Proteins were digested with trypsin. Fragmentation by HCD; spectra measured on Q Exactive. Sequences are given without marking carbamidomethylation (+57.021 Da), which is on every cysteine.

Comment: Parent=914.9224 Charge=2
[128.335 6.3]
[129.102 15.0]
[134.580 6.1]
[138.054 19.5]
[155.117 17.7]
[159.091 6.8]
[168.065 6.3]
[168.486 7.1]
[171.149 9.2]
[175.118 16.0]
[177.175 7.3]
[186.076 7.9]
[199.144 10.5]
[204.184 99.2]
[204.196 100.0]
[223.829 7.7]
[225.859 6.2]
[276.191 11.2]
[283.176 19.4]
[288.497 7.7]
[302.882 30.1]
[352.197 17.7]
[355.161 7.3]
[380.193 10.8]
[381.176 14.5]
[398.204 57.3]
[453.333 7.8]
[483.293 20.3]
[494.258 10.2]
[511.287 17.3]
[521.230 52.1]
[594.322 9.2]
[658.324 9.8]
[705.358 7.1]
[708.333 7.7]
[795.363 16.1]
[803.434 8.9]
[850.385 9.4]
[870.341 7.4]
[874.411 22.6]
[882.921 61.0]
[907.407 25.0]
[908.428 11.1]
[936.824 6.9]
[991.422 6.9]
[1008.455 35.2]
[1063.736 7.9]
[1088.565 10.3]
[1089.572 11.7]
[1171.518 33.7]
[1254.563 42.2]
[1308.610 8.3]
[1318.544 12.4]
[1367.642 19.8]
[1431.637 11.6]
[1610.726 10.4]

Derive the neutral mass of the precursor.
1827.830 Da, from (m/z − 1.00728) × 2.

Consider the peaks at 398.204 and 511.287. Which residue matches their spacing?
Between the peaks lies a gap of 113.083, matching leucine or isoleucine (L/I), for which the residue mass is 113.084.

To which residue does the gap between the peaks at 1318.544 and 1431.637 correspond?
The gap equals 113.093 and corresponds to leucine or isoleucine (L/I), which has a residue mass of 113.084.

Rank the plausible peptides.
[Delta:H(2)C(2)]-KGADIM[Oxidation]YTGTLDCWR [fairly confident]

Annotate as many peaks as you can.
175.12,y1+
521.23,y3+
850.39,y6+
907.41,y7+
1008.46,y8+
1171.52,y9+
1318.54,y10+
1431.64,y11+
155.12,b1+
283.18,b3+
398.20,b4+
511.29,b5+
658.32,b6+
1308.61,b12+
991.42,y8-NH3+
1254.56,y10-CH4SO+
1367.64,y11-CH4SO+
1610.73,y14-CH4SO+
380.19,b4-H2O+
381.18,b4-NH3+
494.26,b5-NH3+
594.32,b6-CH4SO+
483.29,a5+
882.92,p-CH4SO++
159.09,Imm-W